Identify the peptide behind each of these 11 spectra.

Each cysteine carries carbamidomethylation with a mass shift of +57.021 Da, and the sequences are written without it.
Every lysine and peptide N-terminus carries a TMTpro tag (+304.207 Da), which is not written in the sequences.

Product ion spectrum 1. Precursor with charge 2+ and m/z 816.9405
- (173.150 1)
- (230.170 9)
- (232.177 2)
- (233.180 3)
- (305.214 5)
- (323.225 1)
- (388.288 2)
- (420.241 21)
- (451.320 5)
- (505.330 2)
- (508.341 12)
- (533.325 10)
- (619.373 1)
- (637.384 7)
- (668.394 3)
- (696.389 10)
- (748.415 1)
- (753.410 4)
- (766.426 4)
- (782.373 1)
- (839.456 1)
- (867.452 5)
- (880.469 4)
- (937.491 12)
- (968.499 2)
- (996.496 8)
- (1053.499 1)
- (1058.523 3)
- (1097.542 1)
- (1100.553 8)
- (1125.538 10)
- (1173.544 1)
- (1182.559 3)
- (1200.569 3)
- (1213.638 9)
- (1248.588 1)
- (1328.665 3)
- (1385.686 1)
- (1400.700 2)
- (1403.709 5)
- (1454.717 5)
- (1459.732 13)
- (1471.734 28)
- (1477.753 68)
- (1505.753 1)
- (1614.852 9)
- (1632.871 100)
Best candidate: DLYGNEEGK [99%]
Modifications: only the fixed ones; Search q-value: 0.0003; Stretches of unproven order: none
Matched peaks: 305.21: whole tag | 420.24: b1 | 451.32: y1 | 505.33: a2 | 508.34: y2 | 533.33: b2 | 619.37: y3-H2O | 637.38: y3 | 668.39: a3 | 696.39: b3 | 748.42: y4-H2O | 753.41: b4 | 766.43: y4 | 839.46: a5 | 867.45: b5 | 880.47: y5 | 937.49: y6 | 968.50: a6 | 996.50: b6 | 1097.54: a7 | 1100.55: y7 | 1125.54: b7 | 1182.56: b8 | 1213.64: y8 | 1632.87: precursor

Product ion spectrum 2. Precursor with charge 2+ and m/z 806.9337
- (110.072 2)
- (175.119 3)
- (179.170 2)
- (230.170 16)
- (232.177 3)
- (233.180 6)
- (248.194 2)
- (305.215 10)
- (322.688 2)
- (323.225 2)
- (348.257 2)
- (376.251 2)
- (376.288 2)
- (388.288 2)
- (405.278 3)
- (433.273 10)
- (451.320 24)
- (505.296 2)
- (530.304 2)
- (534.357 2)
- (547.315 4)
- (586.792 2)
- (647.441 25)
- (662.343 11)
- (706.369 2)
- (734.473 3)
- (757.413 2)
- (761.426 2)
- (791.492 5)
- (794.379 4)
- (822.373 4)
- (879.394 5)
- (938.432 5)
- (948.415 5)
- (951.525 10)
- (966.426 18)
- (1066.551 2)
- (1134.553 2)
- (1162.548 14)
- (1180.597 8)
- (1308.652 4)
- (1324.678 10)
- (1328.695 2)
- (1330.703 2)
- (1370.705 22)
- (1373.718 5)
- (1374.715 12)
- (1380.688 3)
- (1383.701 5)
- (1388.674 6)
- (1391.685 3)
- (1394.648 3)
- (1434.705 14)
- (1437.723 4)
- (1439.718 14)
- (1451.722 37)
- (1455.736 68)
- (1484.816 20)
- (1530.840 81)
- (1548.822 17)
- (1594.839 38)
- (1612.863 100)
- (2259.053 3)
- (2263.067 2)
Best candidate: QNDCGSPVK [99%]
Modifications: only the fixed ones; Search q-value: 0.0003; Stretches of unproven order: P7-V8
Matched peaks: 305.22: whole tag | 405.28: a1 | 433.27: b1 | 451.32: y1 | 547.32: b2 | 647.44: y3 | 662.34: b3 | 734.47: y4 | 791.49: y5 | 794.38: a4 | 822.37: b4 | 879.39: b5 | 938.43: a6 | 948.42: b6-H2O | 951.53: y6 | 966.43: b6 | 1066.55: y7 | 1134.55: a8 | 1162.55: b8 | 1180.60: y8 | 1612.86: precursor

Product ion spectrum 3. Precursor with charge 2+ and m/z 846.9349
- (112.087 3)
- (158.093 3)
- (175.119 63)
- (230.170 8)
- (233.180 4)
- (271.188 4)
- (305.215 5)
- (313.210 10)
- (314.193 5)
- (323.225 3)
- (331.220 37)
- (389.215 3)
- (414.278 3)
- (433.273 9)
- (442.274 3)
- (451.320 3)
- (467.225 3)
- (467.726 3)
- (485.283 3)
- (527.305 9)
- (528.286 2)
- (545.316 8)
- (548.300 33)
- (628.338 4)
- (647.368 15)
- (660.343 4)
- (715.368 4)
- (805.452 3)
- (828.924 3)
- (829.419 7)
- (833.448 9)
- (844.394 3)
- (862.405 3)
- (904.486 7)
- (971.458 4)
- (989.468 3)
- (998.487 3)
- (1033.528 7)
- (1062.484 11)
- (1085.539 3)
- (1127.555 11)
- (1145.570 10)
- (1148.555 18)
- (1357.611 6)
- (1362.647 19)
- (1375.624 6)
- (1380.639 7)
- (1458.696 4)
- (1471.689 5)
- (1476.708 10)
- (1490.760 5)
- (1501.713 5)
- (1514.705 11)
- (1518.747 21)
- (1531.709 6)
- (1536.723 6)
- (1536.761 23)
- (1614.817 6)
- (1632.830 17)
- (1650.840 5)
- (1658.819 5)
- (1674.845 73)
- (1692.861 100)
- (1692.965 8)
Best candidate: QDVWAEDVDRR [99%]
Modifications: only the fixed ones; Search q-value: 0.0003; Stretches of unproven order: V8-D9
Matched peaks: 112.09: immonium R-NH3 | 158.09: y1-NH3 | 175.12: y1 | 305.22: whole tag | 313.21: y2-H2O | 314.19: y2-NH3 | 331.22: y2 | 433.27: b1 | 527.31: y4-H2O | 528.29: y4-NH3 | 545.32: y4 | 548.30: b2 | 647.37: b3 | 660.34: y5 | 805.45: a4 | 833.45: b4 | 904.49: b5 | 1033.53: b6 | 1127.56: y9-H2O | 1145.57: y9 | 1148.56: b7 | 1362.65: b9 | 1490.76: a10 | 1501.71: b10-NH3 | 1518.75: b10 | 1692.86: precursor

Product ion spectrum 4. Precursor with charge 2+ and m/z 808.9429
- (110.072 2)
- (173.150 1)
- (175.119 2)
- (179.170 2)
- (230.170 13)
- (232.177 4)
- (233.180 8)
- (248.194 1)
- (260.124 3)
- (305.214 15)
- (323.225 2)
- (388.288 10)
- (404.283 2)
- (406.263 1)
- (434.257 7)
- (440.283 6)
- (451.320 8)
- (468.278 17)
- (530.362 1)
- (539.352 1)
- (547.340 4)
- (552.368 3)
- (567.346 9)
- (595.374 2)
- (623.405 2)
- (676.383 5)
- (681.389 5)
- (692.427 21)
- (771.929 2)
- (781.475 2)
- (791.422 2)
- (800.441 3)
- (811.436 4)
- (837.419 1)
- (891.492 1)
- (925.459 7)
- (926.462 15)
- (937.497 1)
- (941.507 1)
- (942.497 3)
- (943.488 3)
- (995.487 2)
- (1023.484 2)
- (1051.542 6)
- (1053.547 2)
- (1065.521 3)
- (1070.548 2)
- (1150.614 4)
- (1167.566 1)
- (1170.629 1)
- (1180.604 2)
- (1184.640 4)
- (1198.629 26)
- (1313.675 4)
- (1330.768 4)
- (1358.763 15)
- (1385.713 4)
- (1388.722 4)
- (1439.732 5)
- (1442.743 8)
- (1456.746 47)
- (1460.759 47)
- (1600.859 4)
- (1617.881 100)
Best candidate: ELECGTATK [90%]
Modifications: only the fixed ones; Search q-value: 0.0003; Stretches of unproven order: G5-T6
Matched peaks: 305.21: whole tag | 406.26: a1 | 434.26: b1 | 451.32: y1 | 547.34: b2 | 552.37: y2 | 623.41: y3 | 676.38: b3 | 781.48: y5 | 941.51: y6 | 1065.52: b7 | 1070.55: y7

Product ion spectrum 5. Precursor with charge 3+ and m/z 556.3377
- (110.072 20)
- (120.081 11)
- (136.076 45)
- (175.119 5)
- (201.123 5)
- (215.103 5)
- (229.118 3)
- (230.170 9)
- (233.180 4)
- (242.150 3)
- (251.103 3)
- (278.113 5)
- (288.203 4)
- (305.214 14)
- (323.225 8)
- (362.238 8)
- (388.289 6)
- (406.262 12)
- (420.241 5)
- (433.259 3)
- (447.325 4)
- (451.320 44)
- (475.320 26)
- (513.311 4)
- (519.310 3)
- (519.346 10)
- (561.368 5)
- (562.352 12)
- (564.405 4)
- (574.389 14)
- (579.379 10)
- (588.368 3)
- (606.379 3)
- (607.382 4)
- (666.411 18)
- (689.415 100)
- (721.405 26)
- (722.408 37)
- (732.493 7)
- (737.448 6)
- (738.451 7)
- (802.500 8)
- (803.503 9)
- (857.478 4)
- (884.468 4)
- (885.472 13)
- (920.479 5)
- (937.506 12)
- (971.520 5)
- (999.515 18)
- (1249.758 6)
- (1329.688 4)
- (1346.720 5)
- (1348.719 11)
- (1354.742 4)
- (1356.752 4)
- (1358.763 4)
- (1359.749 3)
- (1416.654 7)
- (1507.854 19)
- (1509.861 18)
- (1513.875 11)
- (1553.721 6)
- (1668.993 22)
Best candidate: GIVDLQASQK [99%]
Modifications: only the fixed ones; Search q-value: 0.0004; Stretches of unproven order: none
Matched peaks: 305.21: whole tag | 362.24: b1 | 433.26: y5(2+) | 447.33: a2 | 451.32: y1 | 475.32: b2 | 561.37: y2-H2O | 562.35: y2-NH3 | 574.39: b3 | 579.38: y2 | 666.41: y3 | 689.42: b4 | 737.45: y4 | 802.50: b5 | 803.50: b5 isotope

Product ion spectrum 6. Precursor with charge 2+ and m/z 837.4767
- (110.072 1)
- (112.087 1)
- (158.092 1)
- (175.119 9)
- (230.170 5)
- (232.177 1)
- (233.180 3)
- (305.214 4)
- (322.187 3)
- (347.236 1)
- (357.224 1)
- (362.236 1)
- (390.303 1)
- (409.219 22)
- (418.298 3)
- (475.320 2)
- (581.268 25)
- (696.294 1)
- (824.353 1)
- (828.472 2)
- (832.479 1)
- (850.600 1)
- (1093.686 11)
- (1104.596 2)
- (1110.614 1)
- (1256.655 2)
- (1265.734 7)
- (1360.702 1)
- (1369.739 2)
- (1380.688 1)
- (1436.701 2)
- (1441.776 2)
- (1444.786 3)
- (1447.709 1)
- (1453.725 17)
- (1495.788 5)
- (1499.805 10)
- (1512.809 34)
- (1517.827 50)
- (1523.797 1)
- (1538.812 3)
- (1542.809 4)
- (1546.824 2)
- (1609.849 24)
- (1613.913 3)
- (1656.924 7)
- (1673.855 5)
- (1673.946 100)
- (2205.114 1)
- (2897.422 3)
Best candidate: LKQDGDSFR [99%]
Modifications: only the fixed ones; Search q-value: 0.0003; Stretches of unproven order: G5-D6
Matched peaks: 112.09: immonium R-NH3 | 158.09: y1-NH3 | 175.12: y1 | 305.21: whole tag | 322.19: y2 | 390.30: a1 | 409.22: y3 | 418.30: b1 | 581.27: y5 | 696.29: y6 | 824.35: y7 | 828.47: precursor-H2O(2+) | 850.60: b2 | 1093.69: b4 | 1256.66: y8 | 1265.73: b6 | 1673.95: precursor

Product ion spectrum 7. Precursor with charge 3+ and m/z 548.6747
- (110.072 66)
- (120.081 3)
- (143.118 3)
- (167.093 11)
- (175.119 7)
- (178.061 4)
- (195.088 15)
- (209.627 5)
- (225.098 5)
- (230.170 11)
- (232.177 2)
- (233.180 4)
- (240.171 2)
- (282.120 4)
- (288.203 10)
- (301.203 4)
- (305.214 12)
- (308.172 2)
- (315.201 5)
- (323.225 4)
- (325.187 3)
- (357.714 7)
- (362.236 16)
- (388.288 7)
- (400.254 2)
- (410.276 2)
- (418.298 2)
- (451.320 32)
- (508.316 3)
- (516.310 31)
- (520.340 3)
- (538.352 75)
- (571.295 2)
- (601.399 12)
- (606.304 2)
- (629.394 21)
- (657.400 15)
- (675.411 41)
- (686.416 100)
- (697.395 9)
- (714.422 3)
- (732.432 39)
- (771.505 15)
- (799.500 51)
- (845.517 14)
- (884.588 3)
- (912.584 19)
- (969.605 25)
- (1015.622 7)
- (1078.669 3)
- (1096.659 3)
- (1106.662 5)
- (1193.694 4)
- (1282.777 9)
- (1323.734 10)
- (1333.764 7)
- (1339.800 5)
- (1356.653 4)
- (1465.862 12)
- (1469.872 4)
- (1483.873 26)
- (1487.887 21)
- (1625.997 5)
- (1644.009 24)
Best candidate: GPGIGLLGHSK [99%]
Modifications: only the fixed ones; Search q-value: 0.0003; Stretches of unproven order: P2-G3
Matched peaks: 110.07: immonium H | 167.09: int. GH-CO | 195.09: int. GH | 225.10: int. HS | 282.12: int. GHS | 305.21: whole tag | 308.17: int. LGH | 325.19: int. PGIG | 357.71: y4-H2O(2+) | 362.24: b1 | 451.32: y1 | 508.32: y7(2+) | 516.31: b3 | 520.34: y2-H2O | 538.35: y2 | 601.40: a4 | 629.39: b4 | 657.40: y3-H2O | 675.41: y3 | 686.42: b5 | 714.42: y4-H2O | 732.43: y4 | 771.51: a6 | 799.50: b6 | 845.52: y5 | 884.59: a7 | 912.58: b7 | 969.61: b8 | 1015.62: y7 | 1078.67: a9 | 1106.66: b9 | 1193.69: b10 | 1282.78: y10 | 1644.01: precursor

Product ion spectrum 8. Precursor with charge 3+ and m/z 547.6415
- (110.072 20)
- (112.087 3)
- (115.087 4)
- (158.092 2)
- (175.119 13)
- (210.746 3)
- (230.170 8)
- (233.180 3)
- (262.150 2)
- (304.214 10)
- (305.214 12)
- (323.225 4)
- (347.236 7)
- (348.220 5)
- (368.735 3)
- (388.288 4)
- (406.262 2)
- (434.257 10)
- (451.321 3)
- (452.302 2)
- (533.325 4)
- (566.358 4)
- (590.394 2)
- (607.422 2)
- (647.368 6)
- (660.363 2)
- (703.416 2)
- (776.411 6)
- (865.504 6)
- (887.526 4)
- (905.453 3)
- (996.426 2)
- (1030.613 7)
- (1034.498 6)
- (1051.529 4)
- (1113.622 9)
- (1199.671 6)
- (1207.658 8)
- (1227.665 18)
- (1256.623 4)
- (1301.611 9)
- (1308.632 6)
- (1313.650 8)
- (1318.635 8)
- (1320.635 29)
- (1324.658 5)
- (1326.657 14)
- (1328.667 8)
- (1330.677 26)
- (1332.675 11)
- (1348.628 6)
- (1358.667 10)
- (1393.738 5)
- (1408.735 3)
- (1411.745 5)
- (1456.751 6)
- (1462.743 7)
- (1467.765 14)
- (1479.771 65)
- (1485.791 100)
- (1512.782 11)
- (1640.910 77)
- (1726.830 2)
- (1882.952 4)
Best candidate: EVNEEEKR [90%]
Modifications: only the fixed ones; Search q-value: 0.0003; Stretches of unproven order: none
Matched peaks: 112.09: immonium R-NH3 | 158.09: y1-NH3 | 175.12: y1 | 304.21: y2(2+) | 305.21: whole tag | 368.74: y3(2+) | 406.26: a1 | 434.26: b1 | 533.33: b2 | 590.39: y2-NH3 | 607.42: y2 | 647.37: b3 | 776.41: b4 | 865.50: y4 | 905.45: b5 | 1034.50: b6 | 1207.66: y7 | 1640.91: precursor

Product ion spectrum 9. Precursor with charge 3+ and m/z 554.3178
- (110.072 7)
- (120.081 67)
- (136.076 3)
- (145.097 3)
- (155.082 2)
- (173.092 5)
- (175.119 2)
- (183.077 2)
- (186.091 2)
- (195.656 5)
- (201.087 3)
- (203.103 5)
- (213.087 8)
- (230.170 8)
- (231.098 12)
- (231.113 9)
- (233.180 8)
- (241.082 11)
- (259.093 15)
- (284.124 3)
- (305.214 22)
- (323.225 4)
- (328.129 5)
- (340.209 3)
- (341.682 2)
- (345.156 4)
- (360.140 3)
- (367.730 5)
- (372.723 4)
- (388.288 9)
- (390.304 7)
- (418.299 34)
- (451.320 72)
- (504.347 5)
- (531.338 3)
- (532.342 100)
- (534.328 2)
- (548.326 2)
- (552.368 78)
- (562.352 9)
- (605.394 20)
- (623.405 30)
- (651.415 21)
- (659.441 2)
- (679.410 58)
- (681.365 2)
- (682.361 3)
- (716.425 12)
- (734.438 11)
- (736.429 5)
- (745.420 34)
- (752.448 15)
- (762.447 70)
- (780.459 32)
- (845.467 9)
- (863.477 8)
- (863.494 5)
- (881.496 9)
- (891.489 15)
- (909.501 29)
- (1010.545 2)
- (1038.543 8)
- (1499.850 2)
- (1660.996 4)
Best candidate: LNFTEEATK [99%]
Modifications: only the fixed ones; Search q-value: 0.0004; Stretches of unproven order: none
Matched peaks: 120.08: immonium F | 145.10: int. AT-CO | 155.08: int. AT-H2O | 173.09: int. AT | 183.08: int. EA-H2O | 201.09: int. EA | 203.10: int. TE-CO | 213.09: int. TE-H2O | 231.10: int. TE | 241.08: int. EE-H2O | 259.09: int. EE | 305.21: whole tag | 360.14: int. TEE | 390.30: a1 | 418.30: b1 | 451.32: y1 | 504.35: a2 | 532.34: b2 | 552.37: y2 | 605.39: y3-H2O | 623.41: y3 | 651.42: a3 | 679.41: b3 | 734.44: y4-H2O | 752.45: y4 | 762.45: b4-H2O | 780.46: b4 | 863.48: y5-H2O | 881.50: y5 | 891.49: b5-H2O | 909.50: b5 | 1010.55: a6 | 1038.54: b6

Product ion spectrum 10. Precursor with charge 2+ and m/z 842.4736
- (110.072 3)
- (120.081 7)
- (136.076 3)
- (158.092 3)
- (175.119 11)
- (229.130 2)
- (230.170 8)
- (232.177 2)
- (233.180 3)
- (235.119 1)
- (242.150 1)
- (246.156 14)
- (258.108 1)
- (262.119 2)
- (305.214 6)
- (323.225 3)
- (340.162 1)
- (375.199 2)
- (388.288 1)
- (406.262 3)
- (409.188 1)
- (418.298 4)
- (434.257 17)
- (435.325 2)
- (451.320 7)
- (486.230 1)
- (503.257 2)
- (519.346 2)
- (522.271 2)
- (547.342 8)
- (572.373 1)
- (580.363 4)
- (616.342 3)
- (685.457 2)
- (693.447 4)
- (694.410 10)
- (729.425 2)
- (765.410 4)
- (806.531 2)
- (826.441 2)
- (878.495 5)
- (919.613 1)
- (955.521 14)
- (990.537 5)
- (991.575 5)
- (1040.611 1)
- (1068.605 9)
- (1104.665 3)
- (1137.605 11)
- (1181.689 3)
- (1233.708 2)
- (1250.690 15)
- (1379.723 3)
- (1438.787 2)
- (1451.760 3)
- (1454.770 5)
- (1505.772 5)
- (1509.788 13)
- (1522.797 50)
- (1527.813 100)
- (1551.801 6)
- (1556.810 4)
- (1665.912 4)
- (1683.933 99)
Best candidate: EIFFNILQEAR [99%]
Modifications: only the fixed ones; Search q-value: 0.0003; Stretches of unproven order: F4-N5
Matched peaks: 120.08: immonium F | 158.09: y1-NH3 | 175.12: y1 | 229.13: y2-NH3 | 246.16: y2 | 305.21: whole tag | 375.20: y3 | 406.26: a1 | 409.19: int. FFN | 434.26: b1 | 486.23: y4-NH3 | 503.26: y4 | 519.35: a2 | 522.27: int. IFFN | 547.34: b2 | 616.34: y5 | 694.41: b3 | 729.43: y6 | 826.44: y7-NH3 | 955.52: b5 | 990.54: y8 | 1040.61: a6 | 1068.61: b6 | 1137.61: y9 | 1181.69: b7 | 1250.69: y10 | 1438.79: b9 | 1683.93: precursor

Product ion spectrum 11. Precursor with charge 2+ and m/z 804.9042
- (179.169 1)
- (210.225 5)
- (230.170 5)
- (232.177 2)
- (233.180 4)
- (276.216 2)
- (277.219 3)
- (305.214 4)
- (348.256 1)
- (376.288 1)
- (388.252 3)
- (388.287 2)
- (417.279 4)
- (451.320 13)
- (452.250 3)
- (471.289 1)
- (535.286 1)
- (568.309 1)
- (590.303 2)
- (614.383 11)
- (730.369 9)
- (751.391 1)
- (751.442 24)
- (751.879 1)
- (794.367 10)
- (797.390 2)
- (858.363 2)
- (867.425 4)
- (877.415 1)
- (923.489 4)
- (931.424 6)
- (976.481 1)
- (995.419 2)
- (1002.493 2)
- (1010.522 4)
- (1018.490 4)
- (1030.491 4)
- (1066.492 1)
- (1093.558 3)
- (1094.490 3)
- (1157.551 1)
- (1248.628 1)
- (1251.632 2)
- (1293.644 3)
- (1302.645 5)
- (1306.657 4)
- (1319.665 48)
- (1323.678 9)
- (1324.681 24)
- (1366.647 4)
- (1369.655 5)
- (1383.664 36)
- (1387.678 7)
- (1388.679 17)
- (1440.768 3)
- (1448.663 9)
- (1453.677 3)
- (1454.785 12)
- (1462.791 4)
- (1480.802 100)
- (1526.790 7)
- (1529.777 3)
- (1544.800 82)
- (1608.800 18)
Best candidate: M(ox)M(ox)SGDHYK [90%]
Modifications: oxidation on M1 and oxidation on M2; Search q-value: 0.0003; Stretches of unproven order: G4-D5
Matched peaks: 305.21: whole tag | 451.32: y1 | 452.25: b1 | 535.29: b2-CH4SO | 614.38: y2 | 751.44: y3 | 794.37: b5-CH4SO | 858.36: b5 | 923.49: y5 | 931.42: b6-CH4SO | 995.42: b6 | 1010.52: y6 | 1093.56: y7-CH4SO | 1094.49: b7-CH4SO | 1157.55: y7 | 1608.80: precursor

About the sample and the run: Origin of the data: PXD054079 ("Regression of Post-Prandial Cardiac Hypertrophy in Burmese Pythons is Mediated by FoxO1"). The sample under study is from Python bivittatus. Proteolysis was carried out with trypsin. Acquisition was done on Q Exactive HF-X. These are deconvoluted peaks, so an ion of higher charge, the precursor included, can appear at its 1+ m/z.